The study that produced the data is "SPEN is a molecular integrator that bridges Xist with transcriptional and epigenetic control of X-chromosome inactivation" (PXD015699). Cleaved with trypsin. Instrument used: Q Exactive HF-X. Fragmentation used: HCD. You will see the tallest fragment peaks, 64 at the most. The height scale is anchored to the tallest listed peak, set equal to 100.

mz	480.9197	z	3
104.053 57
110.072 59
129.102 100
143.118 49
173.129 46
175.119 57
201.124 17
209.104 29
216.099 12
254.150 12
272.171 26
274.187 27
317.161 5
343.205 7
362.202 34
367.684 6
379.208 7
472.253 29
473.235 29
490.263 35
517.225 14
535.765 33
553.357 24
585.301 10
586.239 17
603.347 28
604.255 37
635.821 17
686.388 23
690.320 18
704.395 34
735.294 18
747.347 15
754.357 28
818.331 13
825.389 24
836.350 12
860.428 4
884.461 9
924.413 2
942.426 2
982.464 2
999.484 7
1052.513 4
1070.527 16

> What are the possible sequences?
VATVADTDDHRIK [99%]

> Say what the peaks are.
110.07 immonium H; 129.10 y1-H2O; 143.12 a2; 254.15 b3-H2O; 535.77 y9++; 553.36 y4; 585.30 y10++; 635.82 y11++; 884.46 y7; 982.46 y8-NH3; 999.48 y8; 1052.51 y9-H2O; 1070.53 y9
Further peaks fit a co-eluting peptide: KGTDDSMTLQSQK (3+), giving 362.20 y3; 490.26 y4; 517.23 b5; 603.35 y5; 604.26 b6; 704.40 y6; 735.29 b7; 836.35 b8